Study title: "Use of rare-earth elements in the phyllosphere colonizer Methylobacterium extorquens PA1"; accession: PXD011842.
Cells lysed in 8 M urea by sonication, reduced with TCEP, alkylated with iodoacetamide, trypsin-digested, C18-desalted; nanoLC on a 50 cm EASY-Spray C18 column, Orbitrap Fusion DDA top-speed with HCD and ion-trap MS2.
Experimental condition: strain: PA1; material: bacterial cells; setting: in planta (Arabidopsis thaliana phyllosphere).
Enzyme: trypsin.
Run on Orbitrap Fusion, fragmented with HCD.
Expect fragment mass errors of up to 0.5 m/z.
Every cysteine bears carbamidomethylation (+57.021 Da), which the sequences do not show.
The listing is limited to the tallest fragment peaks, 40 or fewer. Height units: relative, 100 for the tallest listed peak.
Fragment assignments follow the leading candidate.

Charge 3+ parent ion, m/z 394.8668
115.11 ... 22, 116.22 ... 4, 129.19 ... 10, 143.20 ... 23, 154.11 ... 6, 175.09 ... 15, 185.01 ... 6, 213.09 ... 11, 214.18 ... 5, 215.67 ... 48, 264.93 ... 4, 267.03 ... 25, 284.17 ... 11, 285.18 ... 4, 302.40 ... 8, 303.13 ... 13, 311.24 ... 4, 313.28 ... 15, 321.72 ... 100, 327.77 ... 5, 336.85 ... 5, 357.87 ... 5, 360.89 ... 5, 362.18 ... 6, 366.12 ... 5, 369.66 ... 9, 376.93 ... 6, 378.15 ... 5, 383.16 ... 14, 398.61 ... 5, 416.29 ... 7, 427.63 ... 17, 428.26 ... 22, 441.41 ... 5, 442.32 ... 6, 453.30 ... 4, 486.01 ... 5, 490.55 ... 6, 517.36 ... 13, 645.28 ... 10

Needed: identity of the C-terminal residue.
R = arginine.

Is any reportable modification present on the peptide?
No, none.

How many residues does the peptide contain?
11 residues.

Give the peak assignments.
{"115.11": "a(2)", "143.20": "b(2)", "175.09": "y(1)", "215.67": "y(3)++", "321.72": "y(5)++", "427.63": "y(7)++"}

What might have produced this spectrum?
AAADPDPDVRR (very strong, 99%)

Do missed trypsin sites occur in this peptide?
1, C-terminal to R10.

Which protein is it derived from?
HEAT repeat domain-containing protein (KEC54_18445, A0AAX3WAI2), residues 50 to 60 (other genes whose proteins hold it: 1).